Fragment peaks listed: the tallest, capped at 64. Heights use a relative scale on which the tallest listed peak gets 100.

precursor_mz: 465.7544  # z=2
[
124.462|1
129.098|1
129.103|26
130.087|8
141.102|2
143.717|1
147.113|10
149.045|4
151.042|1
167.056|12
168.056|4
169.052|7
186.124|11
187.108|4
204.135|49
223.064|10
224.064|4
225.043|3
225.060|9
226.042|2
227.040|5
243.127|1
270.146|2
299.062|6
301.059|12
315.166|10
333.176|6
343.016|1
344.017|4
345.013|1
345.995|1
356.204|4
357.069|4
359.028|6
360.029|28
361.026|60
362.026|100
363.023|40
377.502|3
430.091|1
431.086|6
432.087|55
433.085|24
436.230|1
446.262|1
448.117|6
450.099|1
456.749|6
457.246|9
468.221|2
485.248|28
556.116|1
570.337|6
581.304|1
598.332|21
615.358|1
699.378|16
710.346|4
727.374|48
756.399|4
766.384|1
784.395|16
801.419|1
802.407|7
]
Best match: RAQELEGK
Confidence: firm
Alternative assignments: none
Modifications: none; Formula: C38H67N13O14; Calculated mass: 929.4930 Da; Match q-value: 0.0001; Source protein: Apolipoprotein L2 (APOL2, Q9BQE5); Residues: 313-320; Observed mass: 929.494 Da; Residues whose order the peaks leave open: R1-Q3
Fragment annotation:
[
124.462|1 none
129.098|1 none
129.103|26 y1-H2O
130.087|8 y1-NH3
141.102|2 none
143.717|1 none
147.113|10 y1
149.045|4 none
151.042|1 none
167.056|12 none
168.056|4 none
169.052|7 none
186.124|11 y2-H2O
187.108|4 y2-NH3
204.135|49 y2
223.064|10 none
224.064|4 none
225.043|3 none
225.060|9 none
226.042|2 none
227.040|5 none
243.127|1 b4++
270.146|2 none
299.062|6 none
301.059|12 none
315.166|10 y3-H2O
333.176|6 y3
343.016|1 none
344.017|4 none
345.013|1 none
345.995|1 none
356.204|4 b3
357.069|4 none
359.028|6 none
360.029|28 none
361.026|60 none
362.026|100 none
363.023|40 none
377.502|3 none
430.091|1 none
431.086|6 none
432.087|55 none
433.085|24 none
436.230|1 none
446.262|1 y4
448.117|6 none
450.099|1 none
456.749|6 parent-H2O++
457.246|9 parent-NH3++
468.221|2 b4-NH3
485.248|28 b4
556.116|1 none
570.337|6 a5
581.304|1 b5-NH3
598.332|21 b5
615.358|1 none
699.378|16 a6
710.346|4 b6-NH3
727.374|48 b6
756.399|4 a7
766.384|1 b7-H2O
784.395|16 b7
801.419|1 none
802.407|7 none
]

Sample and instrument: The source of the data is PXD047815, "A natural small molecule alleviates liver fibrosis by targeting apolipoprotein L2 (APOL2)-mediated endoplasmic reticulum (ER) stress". Sample origin: Homo sapiens. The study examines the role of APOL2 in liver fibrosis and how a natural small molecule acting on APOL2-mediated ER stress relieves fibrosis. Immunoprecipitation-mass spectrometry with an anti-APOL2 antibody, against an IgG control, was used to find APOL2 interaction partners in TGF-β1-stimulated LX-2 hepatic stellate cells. Sample details: strain: LX-2; material: cell lysate; treatment: TGF-β1. Proteolysis: trypsin. Recorded with HCD fragmentation (instrument: Q Exactive).